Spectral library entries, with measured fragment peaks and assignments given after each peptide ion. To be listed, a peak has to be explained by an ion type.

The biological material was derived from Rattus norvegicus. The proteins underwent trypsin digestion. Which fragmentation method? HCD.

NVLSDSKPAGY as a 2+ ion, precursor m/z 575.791
- 186.1240 (999) (a2)
- 214.1186 (516) (b2)
- 937.4631 (465) (y9)
- 824.3793 (423) (y8)
- 407.1931 (193) (y4)
- 327.2029 (145) (b3)
- 737.3481 (124) (y7)
- 622.3215 (123) (y6)
- 173.1288 (119) (LS-CO internal)
- 169.0974 (116) (PA internal)
- 141.1022 (92) (PA-CO internal)
- 201.1237 (71) (LS internal)
- 136.0757 (65) (Y immonium)
- 216.1342 (54) (SK internal)
- 403.1819 (53) (LSDS internal)
- 919.4464 (40) (y9-H2O)
Posterior probability: 0.99

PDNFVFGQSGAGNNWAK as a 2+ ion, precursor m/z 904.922
- 1236.5763 (999) (y12)
- 1089.5082 (723) (y11)
- 474.1985 (676) (b4)
- 573.2672 (496) (b5)
- 327.1299 (437) (b3)
- 446.2037 (389) (a4)
- 1335.6470 (295) (y13)
- 545.2726 (282) (a5)
- 817.3964 (242) (y8)
- 720.3362 (207) (b6)
- 896.4113 (188) (p-NH3^2)
- 556.2420 (175) (b5-NH3)
- 689.3367 (155) (y6)
- 457.1710 (130) (b4-NH3)
- 703.3065 (127) (b6-NH3)
- 218.1503 (114) (y2)
- 213.0872 (110) (b2)
- 361.1880 (99) (NFV internal)
- 1219.5505 (93) (y12-NH3)
- 692.3398 (92) (a6)
- 147.1127 (91) (y1)
- 1032.4863 (87) (y10)
- 895.9147 (86) (p-H2O^2)
- 404.2298 (83) (y3)
- 518.2713 (68) (y4)
- 888.3954 (67) (b8-NH3)
- 1015.4536 (65) (y10-NH3)
- 476.2132 (59) (DNFV internal)
- 262.1189 (56) (NF internal)
- 992.4442 (55) (b9)
- 887.3998 (51) (b8-H2O)
- 377.1449 (49) (DNF internal)
- 159.0918 (47) (W immonium)
Posterior probability: 0.99

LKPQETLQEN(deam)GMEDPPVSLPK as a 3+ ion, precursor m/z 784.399
- 737.4562 (999) (y7)
- 129.1025 (556) (y1-H2O)
- 369.2316 (285) (y7^2)
- 244.1657 (281) (y2)
- 852.4854 (273) (y8)
- 981.5334 (225) (y9)
- 242.1863 (220) (b2)
- 1239.6302 (140) (b11)
- 1067.5746 (137) (b9)
- 938.5320 (137) (b8)
- 444.2819 (114) (y4)
- 1055.5115 (102) (y19^2)
- 810.4824 (99) (b7)
- 1284.6244 (96) (y12)
- 104.0535 (92) (M immonium)
Posterior probability: 0.95

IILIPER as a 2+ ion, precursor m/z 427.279
- 627.3817 (999) (y5)
- 199.1802 (633) (a2)
- 227.1751 (336) (b2)
- 401.2133 (295) (y3)
- 514.2973 (179) (y4)
- 740.4641 (102) (y6)
- 175.1189 (97) (y1)
- 340.2595 (87) (b3)
- 384.1878 (57) (y3-NH3)
Posterior probability: 0.99